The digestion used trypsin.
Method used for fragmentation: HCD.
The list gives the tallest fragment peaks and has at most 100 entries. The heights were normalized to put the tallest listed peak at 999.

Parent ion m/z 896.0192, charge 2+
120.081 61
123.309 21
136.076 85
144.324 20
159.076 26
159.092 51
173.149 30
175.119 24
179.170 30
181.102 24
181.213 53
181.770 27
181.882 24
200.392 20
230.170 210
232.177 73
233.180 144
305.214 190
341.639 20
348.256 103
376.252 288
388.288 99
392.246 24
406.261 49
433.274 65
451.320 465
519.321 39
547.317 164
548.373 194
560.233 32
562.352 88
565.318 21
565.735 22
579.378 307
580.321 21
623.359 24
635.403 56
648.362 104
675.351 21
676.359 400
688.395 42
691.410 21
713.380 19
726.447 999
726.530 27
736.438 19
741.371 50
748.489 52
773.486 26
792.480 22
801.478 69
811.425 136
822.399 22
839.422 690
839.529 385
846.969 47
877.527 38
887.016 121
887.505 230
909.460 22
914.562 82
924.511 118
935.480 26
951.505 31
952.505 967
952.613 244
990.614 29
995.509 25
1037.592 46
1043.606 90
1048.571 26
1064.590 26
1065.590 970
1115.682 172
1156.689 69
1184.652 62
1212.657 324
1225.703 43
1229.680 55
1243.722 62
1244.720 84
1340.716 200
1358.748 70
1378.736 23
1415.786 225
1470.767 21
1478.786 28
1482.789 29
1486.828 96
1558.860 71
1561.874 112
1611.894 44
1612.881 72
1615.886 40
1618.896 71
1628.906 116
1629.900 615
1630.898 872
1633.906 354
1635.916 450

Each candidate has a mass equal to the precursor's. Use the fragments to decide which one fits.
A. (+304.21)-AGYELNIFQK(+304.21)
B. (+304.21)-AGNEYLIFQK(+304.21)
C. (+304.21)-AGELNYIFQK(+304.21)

Choose B, (+304.21)-AGNEYLIFQK(+304.21).

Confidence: 99%
Peak assignments:
726.447,y(3)
1065.590,b(7)
952.505,b(6)
839.422,b(5)
451.320,y(1)
676.359,b(4)
839.529,y(4)
1212.657,b(8)
579.378,y(2)
376.252,b(1)
952.613,y(5)
887.505,precursor-NH3++
1415.786,y(9)
1340.716,b(9)
305.214,intact tag
1115.682,y(6)
547.317,b(3)
811.425,a(5)
887.016,precursor-H2O++
924.511,a(6)
648.362,a(4)
348.256,a(1)
562.352,y(2)-NH3
136.076,Y immonium
1244.720,y(7)
433.274,b(2)
120.081,F immonium
1037.592,a(7)
519.321,a(3)
935.480,b(6)-NH3
1048.571,b(7)-NH3
822.399,b(5)-NH3